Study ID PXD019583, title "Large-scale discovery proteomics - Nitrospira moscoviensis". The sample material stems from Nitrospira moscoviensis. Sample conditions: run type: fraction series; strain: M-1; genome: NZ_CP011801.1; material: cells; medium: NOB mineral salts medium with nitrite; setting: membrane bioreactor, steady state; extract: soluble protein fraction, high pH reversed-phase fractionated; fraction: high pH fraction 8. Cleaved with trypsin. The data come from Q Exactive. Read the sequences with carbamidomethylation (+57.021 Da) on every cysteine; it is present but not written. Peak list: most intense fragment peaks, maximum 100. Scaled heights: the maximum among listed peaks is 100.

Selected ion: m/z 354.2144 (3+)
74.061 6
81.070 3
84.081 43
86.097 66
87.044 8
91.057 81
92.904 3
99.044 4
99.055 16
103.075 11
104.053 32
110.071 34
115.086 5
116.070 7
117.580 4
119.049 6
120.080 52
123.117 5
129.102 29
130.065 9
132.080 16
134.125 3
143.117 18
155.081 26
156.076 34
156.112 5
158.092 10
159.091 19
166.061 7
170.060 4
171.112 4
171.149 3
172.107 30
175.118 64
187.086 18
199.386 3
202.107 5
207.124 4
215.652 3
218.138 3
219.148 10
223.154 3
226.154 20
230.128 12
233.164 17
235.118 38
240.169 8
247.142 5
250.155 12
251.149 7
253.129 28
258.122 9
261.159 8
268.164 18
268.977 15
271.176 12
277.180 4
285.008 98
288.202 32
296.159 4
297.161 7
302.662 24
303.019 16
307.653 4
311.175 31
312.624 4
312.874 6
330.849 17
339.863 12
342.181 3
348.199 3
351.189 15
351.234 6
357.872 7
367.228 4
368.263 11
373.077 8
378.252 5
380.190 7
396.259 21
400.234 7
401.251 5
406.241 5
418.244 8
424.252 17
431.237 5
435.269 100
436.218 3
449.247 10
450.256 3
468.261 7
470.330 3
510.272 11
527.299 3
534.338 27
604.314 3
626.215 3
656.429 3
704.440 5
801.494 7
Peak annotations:
mz,ion
175.118,y1
288.202,y2
435.269,y3
218.138,y3^2
534.338,y4
704.440,y6
801.494,y7
401.251,y7^2
527.299,b5
158.092,y1-NH3
271.176,y2-NH3
418.244,y3-NH3
510.272,b5-NH3
268.164,int. PGI
396.259,int. KPGI
84.081,imm(K-NH3)
86.097,imm(L/I)
104.053,imm(M)
120.080,imm(F)
Putative peptide: MKPGIVFLR
Probability correct: 99%
Explained intensity: 34%; Bond coverage: 6 of 8; Source protein: DUF5666 domain-containing protein (NITMOv2_4586, A0A0K2GJD1); Protein positions: 67-75